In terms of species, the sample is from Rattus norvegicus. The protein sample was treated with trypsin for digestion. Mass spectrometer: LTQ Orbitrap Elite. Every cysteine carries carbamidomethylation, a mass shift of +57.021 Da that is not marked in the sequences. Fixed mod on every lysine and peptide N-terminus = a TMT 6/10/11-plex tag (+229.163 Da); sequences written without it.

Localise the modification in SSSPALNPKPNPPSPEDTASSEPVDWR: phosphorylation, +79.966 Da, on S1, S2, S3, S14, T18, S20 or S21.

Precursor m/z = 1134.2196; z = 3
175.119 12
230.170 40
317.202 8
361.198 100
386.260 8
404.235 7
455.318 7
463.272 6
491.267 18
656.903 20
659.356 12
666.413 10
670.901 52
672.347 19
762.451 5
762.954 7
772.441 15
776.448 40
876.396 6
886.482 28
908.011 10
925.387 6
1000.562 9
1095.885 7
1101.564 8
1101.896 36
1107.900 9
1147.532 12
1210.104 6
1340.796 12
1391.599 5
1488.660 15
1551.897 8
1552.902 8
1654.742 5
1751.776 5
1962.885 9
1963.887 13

The position is S14, as in SSSPALNPKPNPPS[Phospho]PEDTASSEPVDWR. Supporting ion data: y(10) at 1147.532, y(12) at 1391.599 and y(13) at 1488.660. Fit: S14, not T18. ion(s): y(10) at 1147.532, y(12) at 1391.599 and y(13) at 1488.660 | fits: S14 | does not fit: S20. Putting the modification on S14 matches y(10) at 1147.532, y(12) at 1391.599 and y(13) at 1488.660; putting it on S21 does not.

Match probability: 0.99
Annotation: 361.198 [y(2)], 670.901 [b(9) 2+], 230.170 [cleaved tag], 776.448 [b(11) 2+], 886.482 [b(7)], 672.347 [y(5)], 491.267 [b(3)], 772.441 [b(6)], 1488.660 [y(13)], 1963.887 [y(18)-H3PO4 M+1], 1147.532 [y(10)], 175.119 [y(1)], 659.356 [b(5)], 1340.796 [b(9)], 908.011 [b(14)-H3PO4 2+], 666.413 [int(NPKP)], 1962.885 [y(18)-H3PO4], 1552.902 [b(11) M+1], 1101.564 [parent-H3PO4 3+], 317.202 [b(1)], 1551.897 [b(11)], 404.235 [b(2)], 455.318 [int(PK)], 876.396 [y(16)-H3PO4 2+], 925.387 [y(16) 2+], 463.272 [a(3)], 1751.776 [y(16)-H3PO4], 1654.742 [y(15)-H3PO4], 1391.599 [y(12)]